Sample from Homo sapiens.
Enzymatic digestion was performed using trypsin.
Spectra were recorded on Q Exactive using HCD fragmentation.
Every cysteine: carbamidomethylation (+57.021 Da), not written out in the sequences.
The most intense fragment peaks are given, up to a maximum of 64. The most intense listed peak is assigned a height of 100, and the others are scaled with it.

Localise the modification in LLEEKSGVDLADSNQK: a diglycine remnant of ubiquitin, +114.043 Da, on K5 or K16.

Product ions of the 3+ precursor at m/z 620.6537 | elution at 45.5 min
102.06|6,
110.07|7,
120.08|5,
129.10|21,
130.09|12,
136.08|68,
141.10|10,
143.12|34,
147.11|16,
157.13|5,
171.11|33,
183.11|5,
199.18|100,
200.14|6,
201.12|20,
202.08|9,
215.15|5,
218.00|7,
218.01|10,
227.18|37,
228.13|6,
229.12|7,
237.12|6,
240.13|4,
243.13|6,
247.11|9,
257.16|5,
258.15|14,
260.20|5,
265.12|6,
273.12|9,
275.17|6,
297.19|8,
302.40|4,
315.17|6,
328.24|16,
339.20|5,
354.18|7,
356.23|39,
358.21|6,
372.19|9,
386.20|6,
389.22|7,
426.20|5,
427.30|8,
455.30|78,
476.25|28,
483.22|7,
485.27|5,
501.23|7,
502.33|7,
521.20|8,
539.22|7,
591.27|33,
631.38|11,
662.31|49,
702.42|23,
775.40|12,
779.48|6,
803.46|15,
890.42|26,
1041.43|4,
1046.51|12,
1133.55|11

It is K5, and not K16, that fits y4 at 476.25, y5 at 591.27 and y6 at 662.31. The modification is placed on K5, which gives LLEEK[GG]SGVDLADSNQK.

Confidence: high, 99%
Peak annotations: 102.06 = imm. E; 129.10 = y1-H2O; 130.09 = y1-NH3; 147.11 = y1; 199.18 = a2; 227.18 = b2; 257.16 = y2-H2O; 258.15 = y2-NH3; 275.17 = y2; 372.19 = y3-NH3; 389.22 = y3; 476.25 = y4; 483.22 = int EEK[GG]-H2O; 501.23 = int EEK[GG]; 591.27 = y5; 662.31 = y6; 775.40 = y7; 890.42 = y8; 1046.51 = y10; 1133.55 = y11